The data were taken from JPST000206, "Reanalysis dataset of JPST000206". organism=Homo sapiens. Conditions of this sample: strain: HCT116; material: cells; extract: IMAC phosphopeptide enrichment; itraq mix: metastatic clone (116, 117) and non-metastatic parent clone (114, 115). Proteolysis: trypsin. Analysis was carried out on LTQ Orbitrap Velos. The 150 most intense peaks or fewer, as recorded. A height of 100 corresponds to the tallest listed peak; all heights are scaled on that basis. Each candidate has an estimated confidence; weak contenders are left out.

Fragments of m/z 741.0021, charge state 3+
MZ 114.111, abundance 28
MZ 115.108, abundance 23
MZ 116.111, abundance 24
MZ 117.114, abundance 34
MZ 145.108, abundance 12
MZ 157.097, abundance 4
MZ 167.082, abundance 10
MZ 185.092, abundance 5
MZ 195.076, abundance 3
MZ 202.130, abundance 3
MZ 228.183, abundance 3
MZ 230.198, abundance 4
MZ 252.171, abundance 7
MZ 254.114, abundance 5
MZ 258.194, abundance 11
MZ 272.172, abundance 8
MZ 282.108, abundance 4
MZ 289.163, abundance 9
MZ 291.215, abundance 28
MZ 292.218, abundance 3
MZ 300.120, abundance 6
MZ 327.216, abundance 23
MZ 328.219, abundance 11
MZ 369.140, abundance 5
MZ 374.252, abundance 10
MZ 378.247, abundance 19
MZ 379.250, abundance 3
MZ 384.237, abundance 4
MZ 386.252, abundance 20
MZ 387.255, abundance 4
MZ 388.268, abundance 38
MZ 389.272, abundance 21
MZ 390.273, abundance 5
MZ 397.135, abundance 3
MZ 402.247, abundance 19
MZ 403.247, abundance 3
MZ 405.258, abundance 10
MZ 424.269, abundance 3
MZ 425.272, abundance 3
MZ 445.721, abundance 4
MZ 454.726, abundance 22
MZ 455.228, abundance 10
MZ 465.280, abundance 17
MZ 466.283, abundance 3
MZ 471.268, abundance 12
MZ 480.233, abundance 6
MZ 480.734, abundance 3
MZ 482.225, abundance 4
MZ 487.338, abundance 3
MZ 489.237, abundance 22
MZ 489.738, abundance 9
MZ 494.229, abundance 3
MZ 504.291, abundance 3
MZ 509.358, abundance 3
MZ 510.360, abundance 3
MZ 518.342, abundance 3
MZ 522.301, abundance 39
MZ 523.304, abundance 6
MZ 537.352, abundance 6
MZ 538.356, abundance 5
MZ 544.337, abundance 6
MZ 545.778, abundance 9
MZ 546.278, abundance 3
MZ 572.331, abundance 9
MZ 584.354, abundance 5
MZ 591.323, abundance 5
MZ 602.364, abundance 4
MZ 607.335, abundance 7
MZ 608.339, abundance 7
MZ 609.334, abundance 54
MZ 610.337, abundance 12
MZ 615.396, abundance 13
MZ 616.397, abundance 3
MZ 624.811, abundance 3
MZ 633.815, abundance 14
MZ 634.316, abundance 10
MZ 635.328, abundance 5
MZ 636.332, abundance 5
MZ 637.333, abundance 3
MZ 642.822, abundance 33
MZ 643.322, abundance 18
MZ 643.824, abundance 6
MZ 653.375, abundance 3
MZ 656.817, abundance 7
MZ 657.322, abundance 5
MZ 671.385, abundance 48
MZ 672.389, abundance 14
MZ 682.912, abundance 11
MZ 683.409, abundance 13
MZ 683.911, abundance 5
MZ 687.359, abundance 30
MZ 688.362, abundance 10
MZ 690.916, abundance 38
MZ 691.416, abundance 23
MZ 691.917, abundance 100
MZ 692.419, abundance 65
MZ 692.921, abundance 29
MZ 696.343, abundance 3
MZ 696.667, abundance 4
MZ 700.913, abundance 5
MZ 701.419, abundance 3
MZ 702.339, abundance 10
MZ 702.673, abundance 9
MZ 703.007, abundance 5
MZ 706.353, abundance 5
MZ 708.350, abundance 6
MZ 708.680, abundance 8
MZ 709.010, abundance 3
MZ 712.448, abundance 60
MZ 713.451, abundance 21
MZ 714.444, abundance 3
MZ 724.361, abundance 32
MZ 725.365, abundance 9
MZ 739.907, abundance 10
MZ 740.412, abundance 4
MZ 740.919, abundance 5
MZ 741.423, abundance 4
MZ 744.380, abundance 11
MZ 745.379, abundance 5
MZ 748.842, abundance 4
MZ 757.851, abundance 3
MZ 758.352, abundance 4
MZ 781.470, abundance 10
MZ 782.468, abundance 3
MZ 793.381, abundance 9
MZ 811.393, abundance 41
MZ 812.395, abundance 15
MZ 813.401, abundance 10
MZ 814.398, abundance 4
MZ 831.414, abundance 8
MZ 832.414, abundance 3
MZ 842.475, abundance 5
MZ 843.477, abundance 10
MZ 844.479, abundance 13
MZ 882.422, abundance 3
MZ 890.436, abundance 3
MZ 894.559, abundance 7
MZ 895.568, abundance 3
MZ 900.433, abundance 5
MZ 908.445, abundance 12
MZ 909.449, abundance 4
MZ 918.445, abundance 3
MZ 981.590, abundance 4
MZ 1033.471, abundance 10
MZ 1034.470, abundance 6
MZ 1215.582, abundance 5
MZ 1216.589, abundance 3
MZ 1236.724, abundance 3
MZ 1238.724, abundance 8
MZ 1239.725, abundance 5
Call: (itraq4)-LQWDGSSDLS(ph)PSDSGSSK(itraq4) (99%)
Modified residues: an iTRAQ 4-plex tag on the N-terminus, phosphorylation on S10 and an iTRAQ 4-plex tag on K18
Formula: C84[13C]6H142N23[15N]2O38P
Monoisotopic mass: 2219.9827 Da
Explained intensity: 41%
Bonds covered: 16 of 17
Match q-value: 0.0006
Source protein: Ataxin-7-like protein 3 (ATXN7L3, Q14CW9)
Residues: 272-289
Protein's organism: Homo sapiens
Neutral mass: 2219.984 Da
Matched peaks:
291.22 → y1 +K(itraq4)
378.25 → y2 +S
465.28 → y3 +S
522.30 → y4 +G
609.33 → y5 +S
724.36 → y6 +D
811.39 → y7 +S
908.45 → y8 +P
454.73 → y8^2
258.19 → b1 +(itraq4)-L
386.25 → b2 +Q
572.33 → b3 +W
687.36 → b4 +D
744.38 → b5 +G
831.41 → b6 +S
918.45 → b7 +S
1033.47 → b8 +D
504.29 → y4-H2O
591.32 → y5-H2O
706.35 → y6-H2O
793.38 → y7-H2O
890.44 → y8-H2O
445.72 → y8-H2O^2
489.24 → y9-H3PO4^2
545.78 → y10-H3PO4^2
900.43 → b7-H2O
1215.58 → b10-H3PO4
230.20 → a1
544.34 → a3
708.35 → p-H3PO4^3
282.11 → internal-PSD-H2O
300.12 → internal-PSD
114.11 → tag reporter
115.11 → tag reporter
116.11 → tag reporter
117.11 → tag reporter
292.22 → y1 iso1
379.25 → y2 iso1
387.26 → b2 iso1
455.23 → y8^2 iso1
466.28 → y3 iso1
489.74 → y9-H3PO4^2 iso1
523.30 → y4 iso1
546.28 → y10-H3PO4^2 iso1
610.34 → y5 iso1
688.36 → b4 iso1
708.68 → p-H3PO4^3 iso1
709.01 → p-H3PO4^3 iso2
725.37 → y6 iso1
745.38 → b5 iso1
812.40 → y7 iso1
813.40 → y7 iso2
814.40 → y7 iso3
832.41 → b6 iso1
909.45 → y8 iso1
1034.47 → b8 iso1
1216.59 → b10-H3PO4 iso1